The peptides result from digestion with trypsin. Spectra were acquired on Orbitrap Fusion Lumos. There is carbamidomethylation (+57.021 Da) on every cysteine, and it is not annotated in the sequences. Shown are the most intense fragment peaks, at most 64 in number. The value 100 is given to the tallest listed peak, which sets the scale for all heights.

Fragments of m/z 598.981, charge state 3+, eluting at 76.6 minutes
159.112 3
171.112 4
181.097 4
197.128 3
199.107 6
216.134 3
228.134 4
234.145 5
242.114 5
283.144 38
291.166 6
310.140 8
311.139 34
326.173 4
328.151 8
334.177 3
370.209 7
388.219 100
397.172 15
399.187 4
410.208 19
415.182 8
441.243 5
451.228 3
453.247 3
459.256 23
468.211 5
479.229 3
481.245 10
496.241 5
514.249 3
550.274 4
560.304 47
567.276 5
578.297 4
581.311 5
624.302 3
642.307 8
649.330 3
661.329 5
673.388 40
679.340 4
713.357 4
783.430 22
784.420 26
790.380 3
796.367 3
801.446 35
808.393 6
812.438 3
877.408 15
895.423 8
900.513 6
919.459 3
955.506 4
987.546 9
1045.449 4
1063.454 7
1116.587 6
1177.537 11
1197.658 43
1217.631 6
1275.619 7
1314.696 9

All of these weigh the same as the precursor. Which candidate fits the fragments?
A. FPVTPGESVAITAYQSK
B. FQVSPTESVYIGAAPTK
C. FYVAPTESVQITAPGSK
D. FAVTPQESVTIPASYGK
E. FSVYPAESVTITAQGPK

Candidate C. Count the b and y ions that match: 2 for A, 0 for B, 19 for C, 0 for D and 1 for E.

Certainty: 0.99
Peak identities:
- int(VA), 171.112
- int(PT-18), 181.097
- int(PT), 199.107
- y2-18, 216.134
- int(VQ), 228.134
- y2, 234.145
- int(PGS), 242.114
- a2, 283.144
- y3, 291.166
- int(PTE-18), 310.140
- b2, 311.139
- int(PTE), 328.151
- int(YVA), 334.177
- y4-18, 370.209
- y4, 388.219
- int(APTE), 399.187
- b3, 410.208
- int(PTES), 415.182
- y5-18, 441.243
- a4, 453.247
- y5, 459.256
- b4, 481.245
- int(PTESV), 514.249
- y6, 560.304
- b5, 578.297
- int(PTESVQ), 642.307
- y13-17(2+), 649.330
- b6-18, 661.329
- y7, 673.388
- b6, 679.340
- y8-18, 783.430
- y8-17, 784.420
- b7-18, 790.380
- y8, 801.446
- b7, 808.393
- b8-18, 877.408
- b8, 895.423
- y9, 900.513
- y10, 987.546
- y11, 1116.587
- y12, 1217.631
- y13, 1314.696